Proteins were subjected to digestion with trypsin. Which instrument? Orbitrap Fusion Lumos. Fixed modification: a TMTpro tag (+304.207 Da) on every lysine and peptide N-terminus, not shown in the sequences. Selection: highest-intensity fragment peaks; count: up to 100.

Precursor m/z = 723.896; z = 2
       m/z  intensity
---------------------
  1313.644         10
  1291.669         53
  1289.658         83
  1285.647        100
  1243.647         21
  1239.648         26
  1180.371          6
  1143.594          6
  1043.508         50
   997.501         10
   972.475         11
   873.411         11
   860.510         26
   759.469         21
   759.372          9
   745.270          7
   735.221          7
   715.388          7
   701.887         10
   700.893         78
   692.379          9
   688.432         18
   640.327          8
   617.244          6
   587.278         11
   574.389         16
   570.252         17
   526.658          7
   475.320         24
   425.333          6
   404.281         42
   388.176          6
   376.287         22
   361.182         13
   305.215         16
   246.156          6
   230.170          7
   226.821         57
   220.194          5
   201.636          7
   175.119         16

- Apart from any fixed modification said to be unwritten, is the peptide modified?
  Yes. What should be reported: formylation on S9.

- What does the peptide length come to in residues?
  11 residues.

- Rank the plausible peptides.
  #1 VAVNATPES[Formyl]AR (90%)

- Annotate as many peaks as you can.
  y1 = 175.119; y2 = 246.156; y3 = 361.182; y5 = 587.278; y7 = 759.372; y8 = 873.411; y9 = 972.475; y10 = 1043.508; b1 = 404.281; b2 = 475.320; b3 = 574.389; b4 = 688.432; b5 = 759.469; b6 = 860.510; y5-NH3 = 570.252; a1 = 376.287; precursor-NH3²⁺ = 715.388; cleaved tag = 305.215

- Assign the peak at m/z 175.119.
  That's y1 at m/z 175.119, in other words the last residue (R), charge 1+.